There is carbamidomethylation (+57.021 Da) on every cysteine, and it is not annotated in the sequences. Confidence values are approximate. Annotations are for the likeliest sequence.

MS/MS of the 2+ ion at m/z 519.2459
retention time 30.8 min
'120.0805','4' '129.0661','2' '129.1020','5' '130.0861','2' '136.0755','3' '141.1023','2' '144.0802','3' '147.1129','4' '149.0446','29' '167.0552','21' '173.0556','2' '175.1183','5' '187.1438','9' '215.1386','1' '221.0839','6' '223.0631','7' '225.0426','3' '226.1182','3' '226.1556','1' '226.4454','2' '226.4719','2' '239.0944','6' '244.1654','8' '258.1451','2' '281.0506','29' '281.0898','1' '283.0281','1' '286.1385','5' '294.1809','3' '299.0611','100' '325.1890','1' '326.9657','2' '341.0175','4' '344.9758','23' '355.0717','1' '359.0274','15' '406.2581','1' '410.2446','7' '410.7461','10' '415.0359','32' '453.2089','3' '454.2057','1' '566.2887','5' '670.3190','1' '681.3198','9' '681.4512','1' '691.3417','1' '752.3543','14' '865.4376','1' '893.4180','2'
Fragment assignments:
- 175.1183: y1
- 453.2089: y3
- 566.2887: y4
- 681.3198: y5
- 752.3543: y6
- 865.4376: y7
- 173.0556: b2
- 286.1385: b3
- 258.1451: a3
- 136.0755: immonium Y
Best candidate: DGLADIYDR, probable
Elemental formula: C44H68N12O17
Calculated mass: 1036.4825 Da
Precursor mass error: -5.1 ppm
Bonds covered: 6 of 8

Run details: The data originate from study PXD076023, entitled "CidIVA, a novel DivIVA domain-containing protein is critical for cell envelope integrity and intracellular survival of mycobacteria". Sample conditions: organism: Mycobacterium smegmatis; material: cell lysate immunoprecipitate; treatment: anti-FLAG pull-down; time: 12 h growth. Peptides were produced with trypsin as the protease. Data were collected with HCD fragmentation on orbitrap.